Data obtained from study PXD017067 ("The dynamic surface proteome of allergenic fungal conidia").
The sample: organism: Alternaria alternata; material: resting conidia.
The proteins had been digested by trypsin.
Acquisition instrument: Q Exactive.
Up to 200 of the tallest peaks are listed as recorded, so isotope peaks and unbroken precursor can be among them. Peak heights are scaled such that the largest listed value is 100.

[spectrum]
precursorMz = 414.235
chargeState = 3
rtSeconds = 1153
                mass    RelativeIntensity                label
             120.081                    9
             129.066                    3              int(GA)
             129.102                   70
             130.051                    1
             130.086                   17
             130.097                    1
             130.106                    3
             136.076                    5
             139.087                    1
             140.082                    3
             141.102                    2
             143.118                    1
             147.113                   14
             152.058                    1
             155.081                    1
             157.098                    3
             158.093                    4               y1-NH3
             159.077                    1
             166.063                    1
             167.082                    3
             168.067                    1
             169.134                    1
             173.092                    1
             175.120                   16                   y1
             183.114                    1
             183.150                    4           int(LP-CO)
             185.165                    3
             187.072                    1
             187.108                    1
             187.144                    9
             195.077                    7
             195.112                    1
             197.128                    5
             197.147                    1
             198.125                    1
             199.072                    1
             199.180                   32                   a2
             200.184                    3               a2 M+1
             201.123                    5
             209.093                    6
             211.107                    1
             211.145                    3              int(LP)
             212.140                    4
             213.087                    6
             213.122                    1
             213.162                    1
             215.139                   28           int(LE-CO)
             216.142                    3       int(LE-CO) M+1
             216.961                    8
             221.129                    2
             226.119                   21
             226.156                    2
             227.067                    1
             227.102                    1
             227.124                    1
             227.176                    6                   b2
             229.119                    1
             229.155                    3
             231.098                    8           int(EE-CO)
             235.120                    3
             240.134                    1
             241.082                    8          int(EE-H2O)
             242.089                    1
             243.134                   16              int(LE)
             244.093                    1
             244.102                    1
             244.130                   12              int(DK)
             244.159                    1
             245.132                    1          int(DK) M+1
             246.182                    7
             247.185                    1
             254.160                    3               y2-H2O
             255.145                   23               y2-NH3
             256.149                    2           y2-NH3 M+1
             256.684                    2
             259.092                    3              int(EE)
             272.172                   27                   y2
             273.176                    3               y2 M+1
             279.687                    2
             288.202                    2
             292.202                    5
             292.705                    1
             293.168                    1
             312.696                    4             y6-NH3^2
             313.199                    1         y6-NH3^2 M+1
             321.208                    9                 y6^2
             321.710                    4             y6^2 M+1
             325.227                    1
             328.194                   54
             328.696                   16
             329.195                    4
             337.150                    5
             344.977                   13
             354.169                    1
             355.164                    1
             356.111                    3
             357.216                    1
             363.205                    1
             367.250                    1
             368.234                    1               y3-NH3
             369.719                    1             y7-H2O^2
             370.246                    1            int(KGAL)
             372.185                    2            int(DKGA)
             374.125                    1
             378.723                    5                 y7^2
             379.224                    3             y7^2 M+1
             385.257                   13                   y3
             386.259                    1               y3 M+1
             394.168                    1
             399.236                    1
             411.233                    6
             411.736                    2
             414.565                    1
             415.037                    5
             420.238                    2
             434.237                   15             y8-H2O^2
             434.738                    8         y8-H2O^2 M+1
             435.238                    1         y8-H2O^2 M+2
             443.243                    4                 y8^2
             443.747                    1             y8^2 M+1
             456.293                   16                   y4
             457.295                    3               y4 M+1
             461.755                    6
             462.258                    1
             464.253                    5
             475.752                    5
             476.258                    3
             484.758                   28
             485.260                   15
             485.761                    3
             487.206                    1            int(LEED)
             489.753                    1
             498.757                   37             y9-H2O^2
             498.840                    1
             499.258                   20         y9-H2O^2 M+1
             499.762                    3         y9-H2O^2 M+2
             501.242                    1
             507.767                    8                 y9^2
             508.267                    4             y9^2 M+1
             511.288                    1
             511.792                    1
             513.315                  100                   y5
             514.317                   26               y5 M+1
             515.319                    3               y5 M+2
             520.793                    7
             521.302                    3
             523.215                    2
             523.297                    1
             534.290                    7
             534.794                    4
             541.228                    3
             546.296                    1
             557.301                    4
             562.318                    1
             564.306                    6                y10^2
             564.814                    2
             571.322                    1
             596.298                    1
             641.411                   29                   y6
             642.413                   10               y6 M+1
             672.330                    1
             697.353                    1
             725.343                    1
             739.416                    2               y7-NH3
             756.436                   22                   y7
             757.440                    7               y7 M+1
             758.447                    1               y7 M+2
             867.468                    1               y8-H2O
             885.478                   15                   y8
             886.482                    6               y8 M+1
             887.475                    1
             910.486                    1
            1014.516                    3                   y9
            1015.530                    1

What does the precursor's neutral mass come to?
1239.683 Da, where the mass equals 3 times (m/z − 1.00728).

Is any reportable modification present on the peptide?
Nope.

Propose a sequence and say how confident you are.
ILEEDKGALPR
Estimated confidence: 0.99

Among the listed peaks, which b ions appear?
b2.

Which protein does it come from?
ATPase V1 complex subunit H C-terminal domain-containing protein (AA0117_g160, A0A4Q4NU84, Alternaria alternata), residues 435 to 445 (other genes whose proteins hold it: 1).

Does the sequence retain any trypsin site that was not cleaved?
Count: 1. Location: after K6.

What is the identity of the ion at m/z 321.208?
It is y6^2 at m/z 321.208: the last 6 residues (KGALPR), charge 2+.